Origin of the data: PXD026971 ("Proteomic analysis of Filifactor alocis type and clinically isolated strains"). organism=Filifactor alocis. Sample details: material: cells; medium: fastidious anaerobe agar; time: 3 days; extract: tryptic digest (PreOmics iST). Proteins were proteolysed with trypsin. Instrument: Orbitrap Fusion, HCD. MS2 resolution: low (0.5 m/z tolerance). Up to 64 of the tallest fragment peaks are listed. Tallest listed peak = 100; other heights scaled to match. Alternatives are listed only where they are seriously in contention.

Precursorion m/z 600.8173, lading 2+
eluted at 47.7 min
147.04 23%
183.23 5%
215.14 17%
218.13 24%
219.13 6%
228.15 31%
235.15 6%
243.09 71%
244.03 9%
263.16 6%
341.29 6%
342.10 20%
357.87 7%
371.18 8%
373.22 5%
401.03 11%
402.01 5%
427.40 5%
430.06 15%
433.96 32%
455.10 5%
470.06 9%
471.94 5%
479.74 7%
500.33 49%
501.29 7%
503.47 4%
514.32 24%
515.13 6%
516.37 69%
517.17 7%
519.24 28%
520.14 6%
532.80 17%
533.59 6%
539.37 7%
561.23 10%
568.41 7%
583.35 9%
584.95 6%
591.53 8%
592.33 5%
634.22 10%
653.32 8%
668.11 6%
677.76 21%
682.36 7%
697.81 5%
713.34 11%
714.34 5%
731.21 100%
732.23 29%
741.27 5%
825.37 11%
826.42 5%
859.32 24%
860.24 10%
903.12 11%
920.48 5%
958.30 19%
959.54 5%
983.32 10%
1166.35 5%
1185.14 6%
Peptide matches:
* LEVKPDWDAK (confidence 99%)
Chemical formula: C55H85N13O17; Mass error: +1.2 ppm; Bond coverage: 7 of 9; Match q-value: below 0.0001; Source protein: Copper amine oxidase domain protein (HMPREF0389_01225, D6GSY8); Protein's organism: Filifactor alocis
Assignments: y6 = 731.21, b2 = 243.09, y6 M+1 = 732.23, y4 = 519.24, y7 = 859.32, y2 = 218.13, y1 = 147.04, b3 = 342.10, y8 = 958.30, a2 = 215.14, y7 2+ = 430.06, y6-H2O = 713.34, y7 M+1 = 860.24, y5 = 634.22, b8 = 983.32, y8 2+ = 479.74, b6 = 682.36, a5 = 539.37, y4 M+1 = 520.14, y6-H2O M+1 = 714.34